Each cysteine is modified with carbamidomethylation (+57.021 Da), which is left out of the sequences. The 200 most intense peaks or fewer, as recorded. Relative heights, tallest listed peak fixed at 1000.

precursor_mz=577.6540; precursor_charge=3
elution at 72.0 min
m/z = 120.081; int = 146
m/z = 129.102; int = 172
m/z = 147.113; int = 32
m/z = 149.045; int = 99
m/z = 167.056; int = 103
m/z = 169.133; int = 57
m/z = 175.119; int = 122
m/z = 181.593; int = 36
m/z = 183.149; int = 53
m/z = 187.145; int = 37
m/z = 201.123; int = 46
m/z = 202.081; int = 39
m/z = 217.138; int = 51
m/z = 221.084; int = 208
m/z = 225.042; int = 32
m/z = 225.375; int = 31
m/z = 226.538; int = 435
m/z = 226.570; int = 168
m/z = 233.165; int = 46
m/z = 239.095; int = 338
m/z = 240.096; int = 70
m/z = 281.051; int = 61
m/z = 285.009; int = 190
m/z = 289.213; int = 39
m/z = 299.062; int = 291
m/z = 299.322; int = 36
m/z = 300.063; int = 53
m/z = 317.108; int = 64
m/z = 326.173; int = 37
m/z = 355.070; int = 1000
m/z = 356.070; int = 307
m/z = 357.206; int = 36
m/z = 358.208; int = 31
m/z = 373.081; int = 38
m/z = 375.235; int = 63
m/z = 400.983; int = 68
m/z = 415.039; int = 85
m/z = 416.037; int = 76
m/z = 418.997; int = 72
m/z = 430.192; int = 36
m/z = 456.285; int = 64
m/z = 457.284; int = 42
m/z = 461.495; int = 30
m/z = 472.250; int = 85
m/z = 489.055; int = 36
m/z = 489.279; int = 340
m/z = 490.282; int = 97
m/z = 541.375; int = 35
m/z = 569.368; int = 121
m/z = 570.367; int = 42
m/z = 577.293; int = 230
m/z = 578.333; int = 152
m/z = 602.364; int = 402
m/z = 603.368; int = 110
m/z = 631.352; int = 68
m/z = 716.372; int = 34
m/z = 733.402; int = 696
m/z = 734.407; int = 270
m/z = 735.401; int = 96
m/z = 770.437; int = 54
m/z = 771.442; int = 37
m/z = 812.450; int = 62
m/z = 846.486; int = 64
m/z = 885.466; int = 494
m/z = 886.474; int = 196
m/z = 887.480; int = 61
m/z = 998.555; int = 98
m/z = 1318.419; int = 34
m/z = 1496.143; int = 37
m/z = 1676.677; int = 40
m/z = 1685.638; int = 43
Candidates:
1. KLDVLSNDIMINSLR (99%)
Chemical formula: C74H131N21O24S | Calculated monoisotopic mass: 1729.9397 Da | Mass error: +0.3 ppm | Share of listed intensity explained: 40% | Cleavages seen: 9 of 14 | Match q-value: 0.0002 | Neutral mass: 1729.940 Da
Ion assignments: 733.402 is y6 | 885.466 is b8 | 602.364 is y5 | 489.279 is y4 | 734.407 is y6+i | 886.474 is b8+i | 175.119 is y1 | 569.368 is b5 | 603.368 is y5+i | 998.555 is b9 | 490.282 is y4+i | 472.250 is y4-NH3 | 317.108 is internal SND | 846.486 is y7 | 456.285 is b4 | 375.235 is y3 | 887.480 is b8+2i | 770.437 is b7 | 570.367 is b5+i | 771.442 is b7+i | 430.192 is internal LSND | 541.375 is a5 | 716.372 is y6-NH3

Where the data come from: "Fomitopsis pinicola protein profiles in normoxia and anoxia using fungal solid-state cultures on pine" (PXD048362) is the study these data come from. Source species: Fomitopsis pinicola. For digestion, trypsin was used. The instrument used was Orbitrap Exploris 480.